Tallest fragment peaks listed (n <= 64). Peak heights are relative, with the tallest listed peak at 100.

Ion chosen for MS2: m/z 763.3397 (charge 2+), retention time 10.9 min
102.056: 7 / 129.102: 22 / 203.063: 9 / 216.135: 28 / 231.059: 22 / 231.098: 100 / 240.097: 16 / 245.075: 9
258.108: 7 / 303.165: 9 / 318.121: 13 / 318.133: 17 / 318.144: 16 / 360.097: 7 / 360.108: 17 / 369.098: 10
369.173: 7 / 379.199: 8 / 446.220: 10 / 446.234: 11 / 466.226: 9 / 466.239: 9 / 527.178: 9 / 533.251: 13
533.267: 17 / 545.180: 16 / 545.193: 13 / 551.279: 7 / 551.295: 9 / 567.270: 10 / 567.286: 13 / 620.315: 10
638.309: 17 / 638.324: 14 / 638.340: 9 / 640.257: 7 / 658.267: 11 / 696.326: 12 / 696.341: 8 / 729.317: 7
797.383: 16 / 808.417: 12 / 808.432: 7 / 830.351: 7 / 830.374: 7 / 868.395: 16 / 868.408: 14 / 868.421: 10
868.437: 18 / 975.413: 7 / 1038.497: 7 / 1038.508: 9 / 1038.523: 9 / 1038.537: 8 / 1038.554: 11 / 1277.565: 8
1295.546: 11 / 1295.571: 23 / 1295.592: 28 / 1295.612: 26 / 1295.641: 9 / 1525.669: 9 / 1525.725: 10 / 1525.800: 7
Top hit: DDEQGLATYSKSPD
Assignment confidence: near certain, 99%
Mods: none
Theoretical neutral mass: 1524.6580 Da
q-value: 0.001
From protein: Carboxypeptidase D (CPD, O75976)
Protein positions: 683-696
Identified fragments: 231.098 = y2, 216.135 = int(SK), 1295.612 = y12, 1295.571 = b12, 231.059 = b2, 360.108 = b3, 318.133 = y3, 240.097 = int(EQ-H2O), 545.180 = b5, 797.383 = y7, 868.408 = y8, 533.251 = y5, 696.326 = y6, 658.267 = b6, 446.220 = y4, 203.063 = a2, 527.178 = b5-H2O, 245.075 = int(DE), 303.165 = int(SKS), 466.226 = int(YSKS), 1038.508 = y10, 1525.669 = p, 1277.565 = b12-H2O, 379.199 = int(YSK), 729.317 = b7, 975.413 = b9-H2O, 258.108 = int(EQ), 640.257 = b6-H2O, 830.351 = b8, 102.056 = imm. E

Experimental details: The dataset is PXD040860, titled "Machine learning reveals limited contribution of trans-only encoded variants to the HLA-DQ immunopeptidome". This one is from Homo sapiens. No digest: the peptides were measured without adding a protease. Instrument: TripleTOF 5600.